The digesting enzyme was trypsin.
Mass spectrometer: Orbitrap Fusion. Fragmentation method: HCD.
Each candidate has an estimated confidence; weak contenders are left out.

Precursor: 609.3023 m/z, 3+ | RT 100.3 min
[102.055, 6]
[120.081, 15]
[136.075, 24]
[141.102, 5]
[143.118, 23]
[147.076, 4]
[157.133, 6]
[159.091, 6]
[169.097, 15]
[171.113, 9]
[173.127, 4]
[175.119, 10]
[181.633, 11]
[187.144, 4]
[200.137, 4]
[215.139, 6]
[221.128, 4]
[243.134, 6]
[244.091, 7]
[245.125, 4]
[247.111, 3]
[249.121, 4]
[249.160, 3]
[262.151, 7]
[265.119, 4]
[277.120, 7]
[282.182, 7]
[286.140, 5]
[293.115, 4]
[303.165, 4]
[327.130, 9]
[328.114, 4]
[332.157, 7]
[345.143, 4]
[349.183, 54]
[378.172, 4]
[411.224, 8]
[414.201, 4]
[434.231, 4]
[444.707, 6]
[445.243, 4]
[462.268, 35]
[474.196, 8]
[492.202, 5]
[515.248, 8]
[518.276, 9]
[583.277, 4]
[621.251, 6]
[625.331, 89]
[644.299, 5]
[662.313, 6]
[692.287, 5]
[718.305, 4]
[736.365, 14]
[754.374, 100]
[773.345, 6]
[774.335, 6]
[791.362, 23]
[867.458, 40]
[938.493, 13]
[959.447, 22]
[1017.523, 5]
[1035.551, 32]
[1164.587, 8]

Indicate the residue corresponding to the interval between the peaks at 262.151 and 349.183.
The gap amounts to 87.032; the matching residue is serine (S) at residue mass 87.032.

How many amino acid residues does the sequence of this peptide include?
16 amino acid residues.

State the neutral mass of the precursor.
1824.885 Da, obtained as 3 × (m/z − 1.00728).

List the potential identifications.
AVDQTFEPAIEYLSSR (99%)

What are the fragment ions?
* 102.055 = immonium E
* 120.081 = immonium F
* 136.075 = immonium Y
* 141.102 = int(PA-CO)
* 143.118 = a2
* 169.097 = int(PA)
* 171.113 = b2
* 175.119 = y1
* 215.139 = int(IE-CO)
* 221.128 = int(TF-CO)
* 243.134 = int(IE)
* 244.091 = int(DQ)
* 245.125 = y2-NH3
* 249.121 = int(TF)
* 262.151 = y2
* 265.119 = int(EY-CO)
* 277.120 = int(FE)
* 282.182 = int(PAI)
* 286.140 = b3
* 293.115 = int(EY)
* 327.130 = int(DQT-H2O)
* 332.157 = y3-NH3
* 345.143 = int(DQT)
* 349.183 = y3
* 411.224 = int(EPAI)
* 414.201 = b4
* 434.231 = y7(2+)
* 445.243 = y4-NH3
* 462.268 = y4
* 515.248 = b5
* 518.276 = y9(2+)
* 625.331 = y5
* 644.299 = b6-H2O
* 662.313 = b6
* 736.365 = y6-H2O
* 754.374 = y6
* 773.345 = b7-H2O
* 774.335 = b7-NH3
* 791.362 = b7
* 867.458 = y7
* 938.493 = y8
* 959.447 = b9
* 1035.551 = y9
* 1164.587 = y10